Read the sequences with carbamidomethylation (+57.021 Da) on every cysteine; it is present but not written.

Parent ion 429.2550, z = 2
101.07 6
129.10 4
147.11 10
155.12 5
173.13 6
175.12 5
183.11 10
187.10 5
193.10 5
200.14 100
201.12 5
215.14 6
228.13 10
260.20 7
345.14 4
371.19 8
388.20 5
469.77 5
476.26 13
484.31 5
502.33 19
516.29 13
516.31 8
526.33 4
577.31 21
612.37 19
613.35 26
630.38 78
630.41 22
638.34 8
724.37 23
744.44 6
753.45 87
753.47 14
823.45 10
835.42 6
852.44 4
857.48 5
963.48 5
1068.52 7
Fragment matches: {"147.11": "y1 +K", "260.20": "y2 +L", "502.33": "y4 +EL", "630.38": "y5 +Q", "228.13": "b2 +NI", "129.10": "y1-H2O", "484.31": "y4-H2O", "612.37": "y5-H2O", "613.35": "y5-NH3", "200.14": "a2", "371.19": "internal IQE", "101.07": "imm Q"}
Proposed sequence: NIQELLK
Certainty: 90%
Not ruled out: n/a
PTMs: none | Formula: C38H68N10O12 | Cleavages seen: 4 of 6 | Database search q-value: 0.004 | Measured neutral mass: 856.495 Da

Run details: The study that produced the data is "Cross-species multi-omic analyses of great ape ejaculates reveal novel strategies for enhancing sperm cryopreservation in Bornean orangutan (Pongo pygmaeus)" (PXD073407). The study covers Pan troglodytes and Pongo pygmaeus. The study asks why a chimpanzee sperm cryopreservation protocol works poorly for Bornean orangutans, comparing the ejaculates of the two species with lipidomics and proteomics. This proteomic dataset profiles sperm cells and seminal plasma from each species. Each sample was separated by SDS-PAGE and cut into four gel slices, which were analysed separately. Sample conditions: material: sperm cells. Proteolysis was carried out with trypsin. Instrument | Orbitrap Fusion.